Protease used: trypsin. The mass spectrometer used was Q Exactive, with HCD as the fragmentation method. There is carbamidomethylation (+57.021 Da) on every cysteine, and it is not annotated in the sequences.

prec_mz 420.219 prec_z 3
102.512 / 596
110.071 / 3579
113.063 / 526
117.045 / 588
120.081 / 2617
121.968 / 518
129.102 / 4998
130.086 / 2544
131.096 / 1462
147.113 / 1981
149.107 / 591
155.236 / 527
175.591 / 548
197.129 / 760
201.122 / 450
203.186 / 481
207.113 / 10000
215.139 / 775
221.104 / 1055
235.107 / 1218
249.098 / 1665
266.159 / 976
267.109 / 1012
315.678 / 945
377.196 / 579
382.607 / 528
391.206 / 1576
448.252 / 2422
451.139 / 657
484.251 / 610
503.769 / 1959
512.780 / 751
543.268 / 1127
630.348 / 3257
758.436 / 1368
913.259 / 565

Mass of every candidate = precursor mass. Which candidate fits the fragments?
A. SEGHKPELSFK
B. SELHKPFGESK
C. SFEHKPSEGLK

The answer is C, SFEHKPSEGLK. Matched b and y ions per candidate: 1 for A, 1 for B and 7 for C.

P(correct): 99%
Ion assignments:
immonium H: 110.071
immonium F: 120.081
y1-H2O: 129.102
y1-NH3: 130.086
y1: 147.113
a2: 207.113
b2: 235.107
int. EH-H2O: 249.098
int. HK: 266.159
int. EH: 267.109
y6++: 315.678
y10+++: 391.206
y8++: 448.252
y9-H2O++: 503.769
y9++: 512.780
y6: 630.348
y7: 758.436